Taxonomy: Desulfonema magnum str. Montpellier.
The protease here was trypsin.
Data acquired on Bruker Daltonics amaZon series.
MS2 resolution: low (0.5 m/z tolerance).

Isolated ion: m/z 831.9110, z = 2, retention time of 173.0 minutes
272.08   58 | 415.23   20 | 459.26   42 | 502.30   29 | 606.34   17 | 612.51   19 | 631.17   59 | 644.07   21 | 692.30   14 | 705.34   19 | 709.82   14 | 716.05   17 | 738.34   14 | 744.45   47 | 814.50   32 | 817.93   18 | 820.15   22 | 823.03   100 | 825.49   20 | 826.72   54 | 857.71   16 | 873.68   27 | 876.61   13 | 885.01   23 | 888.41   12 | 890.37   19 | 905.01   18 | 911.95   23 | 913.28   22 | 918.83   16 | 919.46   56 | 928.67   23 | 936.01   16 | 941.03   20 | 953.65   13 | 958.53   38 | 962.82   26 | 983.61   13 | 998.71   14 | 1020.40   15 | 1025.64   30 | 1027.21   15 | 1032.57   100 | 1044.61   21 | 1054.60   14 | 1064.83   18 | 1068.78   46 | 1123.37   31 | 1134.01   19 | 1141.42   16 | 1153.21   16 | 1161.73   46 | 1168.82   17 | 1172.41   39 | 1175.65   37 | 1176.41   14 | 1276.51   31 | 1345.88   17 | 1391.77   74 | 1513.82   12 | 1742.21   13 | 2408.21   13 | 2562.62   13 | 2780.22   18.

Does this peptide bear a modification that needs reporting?
Modifications to report: none.

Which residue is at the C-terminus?
Arginine (R)

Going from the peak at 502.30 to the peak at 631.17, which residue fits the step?
They sit 128.87 apart, and that matches glutamate (E) (residue mass 129.04).

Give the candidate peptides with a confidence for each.
DLFVMVDVIEDDPR, confident

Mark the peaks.
y2 272.08, y4 502.30, b5 606.34, y5 631.17, b6 705.34, y6 744.45, p-H2O(2+) 823.03, y7-H2O 825.49, b8 919.46, y8 958.53, b9 1032.57, b10 1161.73, b11 1276.51, b12 1391.77